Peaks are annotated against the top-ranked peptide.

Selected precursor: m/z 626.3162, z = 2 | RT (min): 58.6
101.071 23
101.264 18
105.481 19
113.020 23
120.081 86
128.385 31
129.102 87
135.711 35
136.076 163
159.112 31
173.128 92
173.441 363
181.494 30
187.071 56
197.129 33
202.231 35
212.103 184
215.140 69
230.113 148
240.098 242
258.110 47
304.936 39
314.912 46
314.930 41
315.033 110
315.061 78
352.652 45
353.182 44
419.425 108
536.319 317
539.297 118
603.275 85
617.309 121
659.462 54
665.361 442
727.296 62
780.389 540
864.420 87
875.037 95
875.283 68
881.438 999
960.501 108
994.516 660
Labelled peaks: [(101.071, "a1"), (120.081, "immonium F"), (197.129, "internal-IT-H2O"), (215.140, "internal-IT"), (230.113, "a2"), (240.098, "b2-H2O"), (258.110, "b2"), (353.182, "b3-H2O"), (536.319, "y4"), (617.309, "prec-H2O^2+"), (665.361, "y5"), (780.389, "y6"), (881.438, "y7"), (994.516, "y8")]
Peptide: QEITDETRIF
Match probability: 0.99
Formula: C54H86N14O20; Monoisotopic mass: 1250.6143 Da; Precursor error: +2.8 ppm; Share of listed intensity explained: 62%; Backbone bonds with an ion: 5 of 9; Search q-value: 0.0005; Organism: Homo sapiens; Observed mass: 1250.618 Da

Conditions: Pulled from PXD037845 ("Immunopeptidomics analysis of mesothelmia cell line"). Sample organism: Homo sapiens. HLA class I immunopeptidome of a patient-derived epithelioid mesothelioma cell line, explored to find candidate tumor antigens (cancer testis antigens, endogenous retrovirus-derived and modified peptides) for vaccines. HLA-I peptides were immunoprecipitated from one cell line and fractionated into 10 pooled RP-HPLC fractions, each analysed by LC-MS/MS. Protease: none. The instrument was Orbitrap Fusion.